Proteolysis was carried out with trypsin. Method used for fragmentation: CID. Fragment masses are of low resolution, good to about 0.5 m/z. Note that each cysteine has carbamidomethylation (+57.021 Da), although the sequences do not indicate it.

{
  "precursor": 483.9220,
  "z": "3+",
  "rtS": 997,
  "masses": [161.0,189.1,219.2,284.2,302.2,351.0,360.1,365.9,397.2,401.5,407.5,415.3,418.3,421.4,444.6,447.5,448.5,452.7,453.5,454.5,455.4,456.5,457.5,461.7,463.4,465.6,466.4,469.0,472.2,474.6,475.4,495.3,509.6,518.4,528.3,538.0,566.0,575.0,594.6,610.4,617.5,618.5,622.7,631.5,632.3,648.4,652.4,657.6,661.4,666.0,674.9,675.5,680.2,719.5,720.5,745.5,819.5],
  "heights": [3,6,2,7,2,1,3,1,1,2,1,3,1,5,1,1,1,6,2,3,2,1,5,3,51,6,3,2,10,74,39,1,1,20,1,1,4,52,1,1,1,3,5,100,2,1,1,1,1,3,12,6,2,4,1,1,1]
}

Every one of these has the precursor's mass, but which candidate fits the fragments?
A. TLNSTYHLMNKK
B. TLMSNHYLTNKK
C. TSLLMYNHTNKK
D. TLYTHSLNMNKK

C = TSLLMYNHTNKK. b and y ion matches: 5 for A, 6 for B, 9 for C and 4 for D.

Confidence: 99%
Fragment matches: 631.5 -> y10(2+); 575.0 -> y9(2+); 518.4 -> y8(2+); 674.9 -> y11(2+); 284.2 -> b3-H2O; 452.7 -> y7(2+); 189.1 -> b2; 415.3 -> b4; 161.0 -> a2; 302.2 -> b3